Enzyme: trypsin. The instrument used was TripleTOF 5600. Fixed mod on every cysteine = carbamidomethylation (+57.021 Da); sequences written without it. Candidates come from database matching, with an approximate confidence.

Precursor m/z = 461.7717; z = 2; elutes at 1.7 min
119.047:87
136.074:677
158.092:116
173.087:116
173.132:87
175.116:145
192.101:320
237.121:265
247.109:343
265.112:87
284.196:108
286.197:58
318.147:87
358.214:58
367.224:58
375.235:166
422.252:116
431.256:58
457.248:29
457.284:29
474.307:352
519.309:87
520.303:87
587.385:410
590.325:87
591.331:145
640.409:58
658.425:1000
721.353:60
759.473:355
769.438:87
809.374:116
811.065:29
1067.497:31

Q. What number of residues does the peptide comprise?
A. 8 residues in total.

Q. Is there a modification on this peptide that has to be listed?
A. No modification to report.

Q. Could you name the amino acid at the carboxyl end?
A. R, arginine.

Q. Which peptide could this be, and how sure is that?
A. YTALVTVR
Assignment confidence: 99%

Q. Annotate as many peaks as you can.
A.
- 136.074: imm(Y)
- 158.092: y1-NH3+
- 175.116: y1+
- 237.121: a2+
- 247.109: b2-H2O+
- 284.196: int(ALV)
- 318.147: b3-H2O+
- 358.214: y3-NH3+
- 375.235: y3+
- 457.284: y4-NH3+
- 474.307: y4+
- 587.385: y5+
- 640.409: y6-H2O+
- 658.425: y6+
- 759.473: y7+